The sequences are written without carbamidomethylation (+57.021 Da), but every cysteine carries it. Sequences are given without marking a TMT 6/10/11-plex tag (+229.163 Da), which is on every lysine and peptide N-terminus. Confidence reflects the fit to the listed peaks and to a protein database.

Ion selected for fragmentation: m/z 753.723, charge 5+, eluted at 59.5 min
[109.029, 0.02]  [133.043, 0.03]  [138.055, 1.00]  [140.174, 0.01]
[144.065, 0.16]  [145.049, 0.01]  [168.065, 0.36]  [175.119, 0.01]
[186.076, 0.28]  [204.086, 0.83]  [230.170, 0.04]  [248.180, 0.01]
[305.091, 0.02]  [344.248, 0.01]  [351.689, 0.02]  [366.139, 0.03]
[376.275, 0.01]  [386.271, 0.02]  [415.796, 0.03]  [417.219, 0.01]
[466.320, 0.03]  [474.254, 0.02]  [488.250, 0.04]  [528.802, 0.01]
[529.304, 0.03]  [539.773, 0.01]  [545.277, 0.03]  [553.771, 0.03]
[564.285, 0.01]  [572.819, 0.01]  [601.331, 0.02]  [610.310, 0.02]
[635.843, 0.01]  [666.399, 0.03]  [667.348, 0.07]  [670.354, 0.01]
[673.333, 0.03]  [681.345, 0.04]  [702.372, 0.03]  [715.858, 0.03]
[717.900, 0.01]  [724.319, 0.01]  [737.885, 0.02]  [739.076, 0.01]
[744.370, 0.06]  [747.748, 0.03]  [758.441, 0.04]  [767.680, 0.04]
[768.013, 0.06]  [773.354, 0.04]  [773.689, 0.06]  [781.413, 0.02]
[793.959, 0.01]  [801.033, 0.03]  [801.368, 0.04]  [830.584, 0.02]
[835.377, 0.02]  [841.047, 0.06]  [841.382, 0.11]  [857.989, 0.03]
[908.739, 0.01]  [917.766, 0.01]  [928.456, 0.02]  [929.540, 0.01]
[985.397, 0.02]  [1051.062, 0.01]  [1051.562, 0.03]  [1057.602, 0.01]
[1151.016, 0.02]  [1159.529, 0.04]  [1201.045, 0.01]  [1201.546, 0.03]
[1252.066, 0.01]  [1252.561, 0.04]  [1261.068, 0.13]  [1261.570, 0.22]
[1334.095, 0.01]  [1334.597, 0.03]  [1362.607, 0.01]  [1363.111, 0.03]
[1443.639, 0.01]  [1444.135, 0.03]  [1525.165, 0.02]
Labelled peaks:
Imm-C(cam)	133.04
oxonium HexNAc fragment	138.06
oxonium HexNAc fragment	144.07
oxonium HexNAc-2H2O	168.07
y1	175.12
oxonium HexNAc-H2O	186.08
oxonium HexNAc	204.09
cleaved tag	230.17
oxonium HexHexNAc	366.14
b1	386.27
y4	417.22
b6^2	488.25
b7^2	553.77
y5	564.29
b8^2	610.31
y6	724.32
Y0^3	773.35
Y0^3 iso1	773.69
b4	781.41
Y1^3	841.05
Y1^3 iso1	841.38
Y2^3	908.74
y8	985.40
Y0^2	1159.53
Y1^2	1261.07
Y1^2 iso1	1261.57
Y1+Fuc^2	1334.10
Y1+Fuc^2 iso1	1334.60
Y2^2	1362.61
Y2^2 iso1	1363.11
Y3^2	1443.64
Y3^2 iso1	1444.14
Best candidate: RHEEGHMLN[Glycan:HexNAc4Hex3Fuc1]CTCFGQGR with an M+2 precursor, probability 90%
Modified residues: an N-glycan of composition HexNAc4Hex3Fuc1 on N9 | Monoisotopic mass: 3761.5804 Da | Bonds covered: 10 of 16 | Protein: Fibronectin (Fn1, P11276) | Position in protein: 534-550 | Species: Mus musculus | Observed mass: 3763.579 Da (M+2 peak)

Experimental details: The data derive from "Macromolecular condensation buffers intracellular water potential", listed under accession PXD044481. The biological source of the sample is Mus musculus. Conditions of this sample: material: primary lung fibroblasts; tmt channels: control, hypoosmotic, hyperosmotic, low temperature, high temperature (duplicates) mixed in one run. Proteolytic enzyme: trypsin. How were the spectra acquired? On Q Exactive, using HCD.